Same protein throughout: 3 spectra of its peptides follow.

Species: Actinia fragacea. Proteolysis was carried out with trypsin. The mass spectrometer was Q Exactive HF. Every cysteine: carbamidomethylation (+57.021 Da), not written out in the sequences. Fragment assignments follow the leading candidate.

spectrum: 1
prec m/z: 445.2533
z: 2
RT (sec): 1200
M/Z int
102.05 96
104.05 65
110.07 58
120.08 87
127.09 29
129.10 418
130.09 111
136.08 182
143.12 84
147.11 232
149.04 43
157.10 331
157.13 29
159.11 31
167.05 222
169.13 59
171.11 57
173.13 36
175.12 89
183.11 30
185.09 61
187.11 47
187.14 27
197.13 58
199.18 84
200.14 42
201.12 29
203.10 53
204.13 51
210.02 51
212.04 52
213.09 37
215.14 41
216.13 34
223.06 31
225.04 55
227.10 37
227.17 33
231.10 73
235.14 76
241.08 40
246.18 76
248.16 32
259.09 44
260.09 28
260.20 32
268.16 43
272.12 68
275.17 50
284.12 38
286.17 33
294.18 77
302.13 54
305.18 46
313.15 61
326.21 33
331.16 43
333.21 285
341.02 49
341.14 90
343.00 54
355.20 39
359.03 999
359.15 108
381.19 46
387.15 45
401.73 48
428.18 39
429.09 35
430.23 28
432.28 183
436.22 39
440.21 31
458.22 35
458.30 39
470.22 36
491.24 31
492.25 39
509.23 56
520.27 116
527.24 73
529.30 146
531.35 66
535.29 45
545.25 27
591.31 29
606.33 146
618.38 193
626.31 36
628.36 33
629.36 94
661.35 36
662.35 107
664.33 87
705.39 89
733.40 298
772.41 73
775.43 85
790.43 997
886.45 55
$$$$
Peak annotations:
147.11  y1
246.18  y2
333.21  y3
432.28  y4
531.35  y5
618.38  y6
733.40  y7
790.43  y8
157.10  b2
272.12  b3
359.15  b4
458.22  b5
130.09  y1-NH3
772.41  y8-H2O
341.14  b4-H2O
440.21  b5-H2O
626.31  b7-H2O
129.10  a2
331.16  a4
430.23  a5
260.09  int. GDS
268.16  int. SVV-H2O
284.12  int. DSV-H2O
286.17  int. SVV
302.13  int. DSV
Match: VGDSVVSVK
ID confidence: very strong

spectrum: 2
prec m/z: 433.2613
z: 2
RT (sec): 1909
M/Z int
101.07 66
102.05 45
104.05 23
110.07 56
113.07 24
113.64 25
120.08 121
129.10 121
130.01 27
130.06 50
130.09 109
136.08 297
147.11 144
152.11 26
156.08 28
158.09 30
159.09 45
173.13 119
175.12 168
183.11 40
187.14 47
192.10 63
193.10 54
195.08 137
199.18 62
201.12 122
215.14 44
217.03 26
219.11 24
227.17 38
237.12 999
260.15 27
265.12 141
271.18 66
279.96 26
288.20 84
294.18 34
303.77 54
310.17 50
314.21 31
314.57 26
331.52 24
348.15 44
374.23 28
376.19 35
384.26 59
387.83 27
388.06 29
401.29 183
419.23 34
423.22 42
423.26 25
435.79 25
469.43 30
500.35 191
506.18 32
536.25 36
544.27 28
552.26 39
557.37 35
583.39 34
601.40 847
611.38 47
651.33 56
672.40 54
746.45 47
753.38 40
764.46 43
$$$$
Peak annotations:
175.12  y1
288.20  y2
401.29  y3
500.35  y4
601.40  y5
764.46  y6
265.12  b2
158.09  y1-NH3
271.18  y2-NH3
384.26  y3-NH3
583.39  y5-H2O
746.45  y6-H2O
348.15  b3-H2O
237.12  a2
173.13  int. TV-CO
183.11  int. TV-H2O
199.18  int. II-CO
201.12  int. TV
227.17  int. II
314.21  int. TVI
136.08  immonium Y
Match: TYTVIIR
ID confidence: very strong

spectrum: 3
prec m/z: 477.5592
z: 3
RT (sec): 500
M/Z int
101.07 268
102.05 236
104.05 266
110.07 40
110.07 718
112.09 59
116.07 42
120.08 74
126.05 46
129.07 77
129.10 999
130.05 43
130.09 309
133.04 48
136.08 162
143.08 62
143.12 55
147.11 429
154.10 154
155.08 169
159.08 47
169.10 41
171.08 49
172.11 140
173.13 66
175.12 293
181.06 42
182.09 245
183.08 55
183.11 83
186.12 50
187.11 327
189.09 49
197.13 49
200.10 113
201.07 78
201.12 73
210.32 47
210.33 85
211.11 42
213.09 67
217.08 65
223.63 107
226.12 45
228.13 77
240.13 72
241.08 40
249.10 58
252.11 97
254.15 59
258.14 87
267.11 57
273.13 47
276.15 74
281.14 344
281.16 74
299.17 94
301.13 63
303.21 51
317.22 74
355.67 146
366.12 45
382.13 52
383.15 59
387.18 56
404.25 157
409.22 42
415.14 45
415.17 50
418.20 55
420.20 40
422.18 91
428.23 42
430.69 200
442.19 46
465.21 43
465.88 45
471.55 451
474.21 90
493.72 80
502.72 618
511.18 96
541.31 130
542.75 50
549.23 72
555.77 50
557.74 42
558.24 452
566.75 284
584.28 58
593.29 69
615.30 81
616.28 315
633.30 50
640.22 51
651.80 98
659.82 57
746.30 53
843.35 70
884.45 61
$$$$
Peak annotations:
175.12  y1
223.63  y3²⁺
281.14  y4²⁺
430.69  y7²⁺
474.21  y8²⁺
502.72  y9²⁺
566.75  y10²⁺
616.28  y11²⁺
651.80  y12²⁺
200.10  b2
299.17  b3
428.23  y3-H2O
746.30  y6-NH3
843.35  y7-NH3
422.18  y7-NH3²⁺
465.21  y8-H2O²⁺
493.72  y9-H2O²⁺
557.74  y10-H2O²⁺
558.24  y10-NH3²⁺
182.09  b2-H2O
183.08  b2-NH3
281.16  b3-H2O
409.22  b4-H2O
101.07  a1
172.11  a2
471.55  precursor-H2O³⁺
415.14  int. PSDD
112.09  immonium R-NH3
Match: QAVQGSPSDDRDR
ID confidence: very strong

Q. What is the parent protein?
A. Protocadherin-like protein (LOC116305706, A0A6P8J133, Actinia tenebrosa).